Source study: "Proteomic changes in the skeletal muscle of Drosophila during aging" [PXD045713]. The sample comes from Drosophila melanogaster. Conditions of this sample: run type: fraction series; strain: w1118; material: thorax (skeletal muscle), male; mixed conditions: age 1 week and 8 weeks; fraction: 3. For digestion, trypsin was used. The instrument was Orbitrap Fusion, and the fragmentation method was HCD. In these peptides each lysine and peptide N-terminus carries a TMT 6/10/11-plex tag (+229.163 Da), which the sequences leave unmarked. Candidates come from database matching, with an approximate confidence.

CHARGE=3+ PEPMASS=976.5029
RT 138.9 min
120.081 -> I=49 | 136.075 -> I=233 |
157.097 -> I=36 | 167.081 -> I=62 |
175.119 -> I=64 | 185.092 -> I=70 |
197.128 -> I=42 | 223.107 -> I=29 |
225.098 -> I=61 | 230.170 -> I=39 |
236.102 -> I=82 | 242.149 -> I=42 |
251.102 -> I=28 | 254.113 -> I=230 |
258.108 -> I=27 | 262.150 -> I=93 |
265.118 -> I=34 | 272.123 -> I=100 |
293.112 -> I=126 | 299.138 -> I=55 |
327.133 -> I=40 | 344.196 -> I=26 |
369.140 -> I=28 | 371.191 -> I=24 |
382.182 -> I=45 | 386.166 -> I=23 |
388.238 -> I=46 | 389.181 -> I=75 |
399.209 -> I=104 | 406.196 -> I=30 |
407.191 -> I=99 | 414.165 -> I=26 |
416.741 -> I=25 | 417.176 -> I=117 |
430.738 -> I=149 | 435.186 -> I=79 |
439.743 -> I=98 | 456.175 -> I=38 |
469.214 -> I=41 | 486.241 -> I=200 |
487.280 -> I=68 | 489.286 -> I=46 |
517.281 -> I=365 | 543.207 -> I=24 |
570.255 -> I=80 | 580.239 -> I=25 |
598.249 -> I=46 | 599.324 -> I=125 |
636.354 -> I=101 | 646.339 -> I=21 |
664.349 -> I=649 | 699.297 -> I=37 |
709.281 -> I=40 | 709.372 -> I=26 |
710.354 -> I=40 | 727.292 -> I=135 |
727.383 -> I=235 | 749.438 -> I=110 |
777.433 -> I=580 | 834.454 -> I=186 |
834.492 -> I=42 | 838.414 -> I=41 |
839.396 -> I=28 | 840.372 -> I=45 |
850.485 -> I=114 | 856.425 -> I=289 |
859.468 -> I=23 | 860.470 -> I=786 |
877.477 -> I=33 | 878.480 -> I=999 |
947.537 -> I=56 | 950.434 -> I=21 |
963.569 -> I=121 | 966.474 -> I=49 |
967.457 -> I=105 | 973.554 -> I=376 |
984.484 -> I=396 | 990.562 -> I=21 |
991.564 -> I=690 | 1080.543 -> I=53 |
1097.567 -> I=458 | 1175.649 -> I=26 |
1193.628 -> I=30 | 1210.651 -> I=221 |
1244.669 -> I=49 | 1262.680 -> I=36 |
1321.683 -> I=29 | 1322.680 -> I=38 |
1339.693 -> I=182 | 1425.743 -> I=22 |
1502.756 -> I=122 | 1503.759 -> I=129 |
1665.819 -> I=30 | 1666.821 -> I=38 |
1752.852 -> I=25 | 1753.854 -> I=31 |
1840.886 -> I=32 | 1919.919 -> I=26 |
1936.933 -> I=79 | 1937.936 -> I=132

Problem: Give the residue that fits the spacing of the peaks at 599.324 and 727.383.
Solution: That is a gap of 128.059, so it matches glutamine (Q) (residue mass 128.059).

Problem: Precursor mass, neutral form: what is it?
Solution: 2926.487 Da, obtained as 3 × (m/z − 1.00728).

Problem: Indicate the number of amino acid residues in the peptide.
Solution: Residue count: 23.

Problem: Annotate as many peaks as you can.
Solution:
ion	m/z
y1 +R	175.119
y2 +S	262.150
y3 +H	399.209
y4 +S	486.241
y5 +L	599.324
y6 +Q	727.383
y7 +E	856.425
y8 +Q	984.484
y9 +L	1097.567
y10 +I	1210.651
y11 +E	1339.693
y12 +Y	1502.756
y13 +Y	1665.819
y14 +S	1752.852
y16 +PS	1936.933
b2 +GT	388.238
b3 +E	517.281
b4 +F	664.349
b5 +L	777.433
b6 +T	878.480
b7 +I	991.564
b9 +PS	1175.649
b10 +S	1262.680
b11 +Y	1425.743
y3-NH3	382.182
y4-NH3	469.214
y6-H2O	709.372
y6-NH3	710.354
y7-H2O	838.414
y7-NH3	839.396
y8-H2O	966.474
y8-NH3	967.457
y9-NH3	1080.543
y10-NH3	1193.628
y11-H2O	1321.683
y16-NH3	1919.919
b4-H2O	646.339
b6-H2O	860.470
b7-H2O	973.554
b10-H2O	1244.669
a3	489.286
a4	636.354
a5	749.438
a6	850.485
a7	963.569
int. PS-CO	157.097
int. PS-H2O	167.081
int. PS	185.092
int. SY-CO	223.107
int. SH	225.098
int. LQ	242.149
int. SY	251.102
int. PSS-H2O	254.113
int. QE	258.108
int. YE-CO	265.118
int. PSS	272.123
int. YE	293.112
int. YY-CO	299.138
int. YY	327.133
int. LQE	371.191
int. QEQ	386.166
int. YEI	406.196
int. SYY	414.165
int. PSSY	435.186
int. YYE	456.175
int. SYYE	543.207
int. PSSYY	598.249
int. PSSYYE	727.292
immonium F	120.081
immonium Y	136.075
cleaved tag	230.170
y11-H2O iso1	1322.680
y12 iso1	1503.759
y13 iso1	1666.821
y14 iso1	1753.854
y16 iso1	1937.936

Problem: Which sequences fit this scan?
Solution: GTEFLTIPSSYYEILQEQLSHSR - 0.99

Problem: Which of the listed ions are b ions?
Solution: b2, b3, b4, b5, b6, b7, b9, b10 and b11.

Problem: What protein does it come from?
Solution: 4-hydroxyphenylpyruvate dioxygenase (Hpd, Q9VPF3), residues 284 to 306.